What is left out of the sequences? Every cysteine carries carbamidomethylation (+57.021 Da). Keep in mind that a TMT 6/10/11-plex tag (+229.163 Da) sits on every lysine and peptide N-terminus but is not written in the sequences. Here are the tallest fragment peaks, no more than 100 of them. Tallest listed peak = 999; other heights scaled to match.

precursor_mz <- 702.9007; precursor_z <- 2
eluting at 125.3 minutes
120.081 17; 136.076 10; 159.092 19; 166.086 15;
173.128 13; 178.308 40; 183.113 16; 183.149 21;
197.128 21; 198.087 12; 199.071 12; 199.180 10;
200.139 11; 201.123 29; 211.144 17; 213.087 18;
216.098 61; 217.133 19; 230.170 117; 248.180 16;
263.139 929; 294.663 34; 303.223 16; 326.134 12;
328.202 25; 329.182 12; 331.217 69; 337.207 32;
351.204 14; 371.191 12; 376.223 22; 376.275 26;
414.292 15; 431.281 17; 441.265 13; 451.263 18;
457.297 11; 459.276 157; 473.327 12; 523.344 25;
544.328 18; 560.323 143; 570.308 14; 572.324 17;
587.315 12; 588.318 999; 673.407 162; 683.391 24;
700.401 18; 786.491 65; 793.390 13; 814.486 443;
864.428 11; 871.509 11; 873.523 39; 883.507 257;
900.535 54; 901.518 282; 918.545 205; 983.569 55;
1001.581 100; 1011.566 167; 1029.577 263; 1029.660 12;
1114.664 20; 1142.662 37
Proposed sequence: TQEILSQLPF
Estimated confidence: 0.99
PTMs: only the fixed ones | Chemical formula: C62[13C]4H106N13[15N]O19 | Calculated mass: 1403.7863 Da | Precursor mass error: +0.4 ppm | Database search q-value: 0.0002 | Observed mass: 1403.787 Da | Termini: one end was not made by the enzyme
Fragment ions: immonium F = 120.081; y1 = 166.086; internal-LS-CO = 173.128; internal-LS-H2O = 183.113; internal-LP-CO = 183.149; internal-SQ-H2O = 198.087; internal-LS = 201.123; internal-LP = 211.144; internal-SQ = 216.098; cleaved tag = 230.170; y2 = 263.139; a1 = 303.223; internal-LSQ = 329.182; b1 = 331.217; internal-QEI = 371.191; y3 = 376.223; a2 = 431.281; b2-H2O = 441.265; b2 = 459.276; a3 = 560.323; b3-H2O = 570.308; b3 = 588.318; b4-H2O = 683.391; a5 = 786.491; b5 = 814.486; a6 = 873.523; b6-H2O = 883.507; b6 = 901.518; a7 = 1001.581; b7-H2O = 1011.566; b7 = 1029.577; a8 = 1114.664; b8 = 1142.662

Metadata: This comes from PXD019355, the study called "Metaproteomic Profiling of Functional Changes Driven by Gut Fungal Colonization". Sample from Mus musculus. Gnotobiotic mice were colonized with a bacterial consortium, a fungal consortium, both, or kept germ-free to study how gut fungi change the host proteome. Jejunal tissue was analysed with TMT 6-plex labelling, with several samples mixed in each run. The protein sample was treated with trypsin for digestion. Which instrument and fragmentation? Orbitrap Fusion Lumos and HCD.